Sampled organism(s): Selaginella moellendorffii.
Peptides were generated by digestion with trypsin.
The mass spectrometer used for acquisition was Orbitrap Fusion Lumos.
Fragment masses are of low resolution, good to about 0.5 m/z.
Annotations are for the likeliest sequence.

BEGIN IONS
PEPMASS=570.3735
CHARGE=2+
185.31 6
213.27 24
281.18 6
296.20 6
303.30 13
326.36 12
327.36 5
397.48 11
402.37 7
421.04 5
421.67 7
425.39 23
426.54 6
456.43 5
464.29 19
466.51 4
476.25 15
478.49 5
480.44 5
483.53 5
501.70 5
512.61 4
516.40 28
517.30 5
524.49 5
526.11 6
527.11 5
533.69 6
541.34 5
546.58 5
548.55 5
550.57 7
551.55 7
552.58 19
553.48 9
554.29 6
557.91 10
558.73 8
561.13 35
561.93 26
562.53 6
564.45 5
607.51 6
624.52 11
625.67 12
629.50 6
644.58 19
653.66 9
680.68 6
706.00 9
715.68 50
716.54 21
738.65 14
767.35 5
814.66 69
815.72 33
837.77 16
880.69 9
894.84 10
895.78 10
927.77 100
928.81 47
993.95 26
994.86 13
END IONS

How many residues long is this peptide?
A total of 11 residues.

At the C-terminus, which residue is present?
K = lysine.

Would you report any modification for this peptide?
No modification to report.

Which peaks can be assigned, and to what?
303.30 -> y3 +GVK; 402.37 -> y4 +V; 644.58 -> y6 +EI; 715.68 -> y7 +A; 814.66 -> y8 +V; 927.77 -> y9 +I; 213.27 -> b2 +VL; 326.36 -> b3 +I; 425.39 -> b4 +V; 625.67 -> b6 +AE; 738.65 -> b7 +I; 837.77 -> b8 +V; 894.84 -> b9 +G; 993.95 -> b10 +V; 478.49 -> b5-H2O; 607.51 -> b6-H2O; 185.31 -> a2; 397.48 -> a4; 561.13 -> prec-H2O^2; 426.54 -> b4 13C; 716.54 -> y7 13C; 815.72 -> y8 13C; 928.81 -> y9 13C; 994.86 -> b10 13C

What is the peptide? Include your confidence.
- VLIVAEIVGVK: very strong

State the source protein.
Uncharacterized protein (SELMODRAFT_156635, D8SMA1), residues 19 to 29; the same sequence is also encoded elsewhere (other genes: 1).

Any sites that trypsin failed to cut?
No missed sites.

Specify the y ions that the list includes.
y3, y4, y6, y7, y8 and y9.

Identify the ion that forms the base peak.
Assignment for m/z 927.77: y9, i.e. the last 9 residues (IVAEIVGVK), charge 1+.